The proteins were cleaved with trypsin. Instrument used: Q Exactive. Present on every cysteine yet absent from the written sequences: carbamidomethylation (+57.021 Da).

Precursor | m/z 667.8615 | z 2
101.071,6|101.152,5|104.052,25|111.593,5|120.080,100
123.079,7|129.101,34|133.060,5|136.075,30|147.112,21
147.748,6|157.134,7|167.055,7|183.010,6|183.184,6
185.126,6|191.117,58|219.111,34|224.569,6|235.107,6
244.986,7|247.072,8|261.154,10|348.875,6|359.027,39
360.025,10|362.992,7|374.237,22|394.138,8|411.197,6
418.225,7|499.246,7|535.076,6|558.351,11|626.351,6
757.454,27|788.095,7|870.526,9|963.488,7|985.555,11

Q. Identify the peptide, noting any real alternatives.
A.
1. AFMDLAQAILNK (prob. 99%)

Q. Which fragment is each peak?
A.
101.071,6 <immonium Q>|101.152,5 <?>|104.052,25 <immonium M>|111.593,5 <?>|120.080,100 <immonium F>
123.079,7 <?>|129.101,34 <y1-H2O>|133.060,5 <?>|136.075,30 <?>|147.112,21 <y1>
147.748,6 <?>|157.134,7 <int LA-CO>|167.055,7 <?>|183.010,6 <?>|183.184,6 <?>
185.126,6 <int LA>|191.117,58 <a2>|219.111,34 <b2>|224.569,6 <?>|235.107,6 <?>
244.986,7 <?>|247.072,8 <int MD>|261.154,10 <y2>|348.875,6 <?>|359.027,39 <?>
360.025,10 <?>|362.992,7 <?>|374.237,22 <y3>|394.138,8 <int FMD>|411.197,6 <?>
418.225,7 <?>|499.246,7 <?>|535.076,6 <?>|558.351,11 <y5>|626.351,6 <?>
757.454,27 <y7>|788.095,7 <?>|870.526,9 <y8>|963.488,7 <?>|985.555,11 <y9>

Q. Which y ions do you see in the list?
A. y1, y2, y3, y5, y7, y8 and y9.